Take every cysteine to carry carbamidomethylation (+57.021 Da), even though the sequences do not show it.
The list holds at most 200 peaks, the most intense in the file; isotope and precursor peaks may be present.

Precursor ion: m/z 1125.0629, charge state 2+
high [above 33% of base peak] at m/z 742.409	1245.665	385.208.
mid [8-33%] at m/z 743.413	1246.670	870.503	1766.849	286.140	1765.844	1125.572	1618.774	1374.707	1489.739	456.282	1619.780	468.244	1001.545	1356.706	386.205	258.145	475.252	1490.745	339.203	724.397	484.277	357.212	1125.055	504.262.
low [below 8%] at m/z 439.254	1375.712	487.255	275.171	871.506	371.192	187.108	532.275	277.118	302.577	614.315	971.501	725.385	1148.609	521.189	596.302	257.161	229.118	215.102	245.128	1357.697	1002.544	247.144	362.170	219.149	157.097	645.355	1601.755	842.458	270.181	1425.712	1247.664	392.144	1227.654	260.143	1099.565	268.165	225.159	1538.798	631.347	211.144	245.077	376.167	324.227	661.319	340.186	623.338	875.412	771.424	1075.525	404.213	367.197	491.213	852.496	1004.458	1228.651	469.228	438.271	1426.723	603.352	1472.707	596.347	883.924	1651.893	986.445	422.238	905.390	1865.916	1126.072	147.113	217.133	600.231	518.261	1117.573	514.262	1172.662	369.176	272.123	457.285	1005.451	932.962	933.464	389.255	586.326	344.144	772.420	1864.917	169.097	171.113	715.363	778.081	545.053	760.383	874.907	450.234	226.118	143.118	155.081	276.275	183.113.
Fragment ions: 147.11 y1, 275.17 y2, 404.21 y3, 475.25 y4, 645.36 y6, 742.41 y7, 870.50 y8, 1001.55 y9, 1148.61 y10, 1245.67 y11, 623.34 y11²⁺, 1374.71 y12, 1489.74 y13, 1618.77 y14, 1765.84 y15, 1864.92 y16, 932.96 y16²⁺, 1075.53 y19²⁺, 157.10 b2, 270.18 b3, 385.21 b4, 484.28 b5, 631.35 b6, 760.38 b7, 875.41 b8, 1004.46 b9, 257.16 y2-H2O, 258.15 y2-NH3, 386.21 y3-H2O, 724.40 y7-H2O, 725.39 y7-NH3, 852.50 y8-H2O, 1227.65 y11-H2O, 1356.71 y12-H2O, 1472.71 y13-NH3, 1601.76 y14-NH3, 874.91 y15-NH3²⁺, 367.20 b4-H2O, 986.45 b9-H2O, 357.21 a4, 456.28 a5, 603.35 a6, 1125.06 p²⁺, 143.12 internal-GL-CO, 155.08 internal-PG, 171.11 internal-GL, 187.11 internal-DV-CO, 215.10 internal-DV, 217.13 internal-PF-CO, 219.15 internal-VF-CO, 229.12 internal-LD, 245.08 internal-ED, 245.13 internal-PF, 247.14 internal-VF, 260.14 internal-MK, 268.17 internal-PGL, 277.12 internal-FE, 286.14 internal-GLD, 339.20 internal-PGLA, 362.17 internal-DVF, 371.19 internal-GLAE, 376.17 internal-PFM, 392.14 internal-FED, 468.24 internal-PGLAE, 491.21 internal-DVFE, 504.26 internal-PFMK, 521.19 internal-FEDE, 596.30 internal-PGLAEQ, 457.29 a5 M+1, 743.41 y7 M+1, 871.51 y8 M+1, 933.46 y16²⁺ M+1, 1002.54 y9 M+1, 1228.65 y11-H2O M+1, 1246.67 y11 M+1, 1247.66 y11 M+2, 1375.71 y12 M+1, 1490.75 y13 M+1, 1619.78 y14 M+1, 1766.85 y15 M+1, 1865.92 y16 M+1
Assignment: VGLDVFEDEPFMKPGLAEQK
Probability correct: 0.98
Elemental formula: C102H157N23O32S
Calculated monoisotopic mass: 2248.1086 Da
Error: +1.2 ppm
Cleavages seen: 18 of 19
Protein: glycerate dehydrogenase (KK1_008367, A0A151TQ93)
Protein positions: 301-320
Precursor neutral mass: 2248.111 Da

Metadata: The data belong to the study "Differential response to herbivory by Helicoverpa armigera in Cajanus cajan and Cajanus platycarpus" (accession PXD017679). The biological material was derived from Cajanus cajan. Experimental condition: material: leaf. The digesting enzyme was trypsin. The mass spectrometer was Q Exactive HF.